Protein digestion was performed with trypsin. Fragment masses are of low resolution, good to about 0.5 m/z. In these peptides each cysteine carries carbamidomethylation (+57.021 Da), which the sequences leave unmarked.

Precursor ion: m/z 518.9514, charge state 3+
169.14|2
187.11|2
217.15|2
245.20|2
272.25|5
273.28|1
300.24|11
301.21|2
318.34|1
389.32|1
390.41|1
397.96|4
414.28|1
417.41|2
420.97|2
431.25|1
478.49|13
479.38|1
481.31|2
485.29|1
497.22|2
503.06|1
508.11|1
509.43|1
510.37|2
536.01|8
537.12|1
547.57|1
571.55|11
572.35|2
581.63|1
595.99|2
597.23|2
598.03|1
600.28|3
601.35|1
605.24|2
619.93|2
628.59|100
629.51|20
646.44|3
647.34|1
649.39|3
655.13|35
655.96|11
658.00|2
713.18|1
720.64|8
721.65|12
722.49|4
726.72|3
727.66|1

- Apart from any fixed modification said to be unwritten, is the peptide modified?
  Negative.

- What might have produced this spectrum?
    LWNADDRPLLSVR: very high

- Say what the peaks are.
  272.25 → a2
300.24 → b2
420.97 → y7++
478.49 → y8++
536.01 → y9++
571.55 → y10++
600.28 → b5
601.35 → b5 13C
628.59 → y11++
721.65 → y12++

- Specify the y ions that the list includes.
  y7, y8, y9, y10, y11 and y12.

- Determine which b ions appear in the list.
  b2 and b5.

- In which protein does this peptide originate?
  NAD(P)H oxidase (H2O2-forming) (CGI_10025370, K1REJ8), residues 692 to 704 (not unique: other genes encoding it, 3).

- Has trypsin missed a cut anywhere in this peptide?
  There are none.